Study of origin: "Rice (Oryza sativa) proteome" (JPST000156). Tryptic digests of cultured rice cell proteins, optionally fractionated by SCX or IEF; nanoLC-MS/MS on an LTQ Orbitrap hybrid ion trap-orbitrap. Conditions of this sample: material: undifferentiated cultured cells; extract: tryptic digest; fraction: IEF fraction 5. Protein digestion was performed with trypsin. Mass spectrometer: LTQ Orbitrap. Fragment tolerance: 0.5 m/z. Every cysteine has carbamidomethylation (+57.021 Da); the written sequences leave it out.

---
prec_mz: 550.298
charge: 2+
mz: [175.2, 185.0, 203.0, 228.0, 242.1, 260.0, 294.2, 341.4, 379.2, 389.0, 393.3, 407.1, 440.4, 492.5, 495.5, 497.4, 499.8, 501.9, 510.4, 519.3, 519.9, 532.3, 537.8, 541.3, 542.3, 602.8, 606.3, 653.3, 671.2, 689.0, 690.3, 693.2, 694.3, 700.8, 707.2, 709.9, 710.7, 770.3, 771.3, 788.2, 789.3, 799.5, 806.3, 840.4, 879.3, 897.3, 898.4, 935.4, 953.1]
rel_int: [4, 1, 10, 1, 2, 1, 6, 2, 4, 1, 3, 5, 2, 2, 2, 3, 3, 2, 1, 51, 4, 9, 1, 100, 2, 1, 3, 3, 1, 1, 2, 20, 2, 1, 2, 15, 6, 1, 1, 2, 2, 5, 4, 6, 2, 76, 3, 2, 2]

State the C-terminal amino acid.
K (lysine).

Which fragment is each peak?
a2 at 175.2, b2 at 203.0, y2 at 294.2, a4 at 379.2, y3 at 393.3, b4 at 407.1, y9++ at 499.8, precursor-H2O++ at 541.3, y5 at 606.3, b7-NH3 at 690.3, y6 at 693.2, y6 isotope at 694.3, b8-NH3 at 789.3, b8 at 806.3, y7 at 840.4, y8 at 897.3, y8 isotope at 898.4

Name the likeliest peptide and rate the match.
TTGFSNVVFK [very strong]